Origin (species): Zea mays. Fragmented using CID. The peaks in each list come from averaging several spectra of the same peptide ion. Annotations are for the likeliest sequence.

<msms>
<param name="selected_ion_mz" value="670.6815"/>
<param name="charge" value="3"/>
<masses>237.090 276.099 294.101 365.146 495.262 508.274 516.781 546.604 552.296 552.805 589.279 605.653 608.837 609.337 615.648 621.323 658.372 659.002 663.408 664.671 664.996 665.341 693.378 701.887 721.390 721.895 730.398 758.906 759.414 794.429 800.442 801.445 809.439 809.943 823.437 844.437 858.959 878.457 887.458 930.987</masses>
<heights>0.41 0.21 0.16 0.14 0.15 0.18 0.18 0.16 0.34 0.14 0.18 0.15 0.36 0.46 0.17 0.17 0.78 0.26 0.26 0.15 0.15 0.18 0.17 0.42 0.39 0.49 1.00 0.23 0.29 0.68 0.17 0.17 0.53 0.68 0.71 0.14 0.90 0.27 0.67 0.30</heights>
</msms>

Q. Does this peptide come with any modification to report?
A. None to report.

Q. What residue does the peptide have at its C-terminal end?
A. Methionine, written M.

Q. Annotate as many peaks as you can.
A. y2 237.090, y4 365.146, b6 663.408, b9(2+) 516.781, b10(2+) 552.296, b11(2+) 608.837, b12(2+) 658.372, b13(2+) 701.887, b14(2+) 730.398, b15(2+) 823.437, b16(2+) 858.959, b17(2+) 887.458, b18(2+) 930.987, y3-H2O 276.099, b14-H2O(2+) 721.390, b17-H2O(2+) 878.457, p-H2O(3+) 664.671, p-NH3(3+) 664.996, b10(2+) M+1 552.805, b11(2+) M+1 609.337, p-NH3(3+) M+1 665.341, b14-H2O(2+) M+1 721.895

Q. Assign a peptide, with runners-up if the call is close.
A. {"LLSVHIMHTALVSGWAGSM": "high"}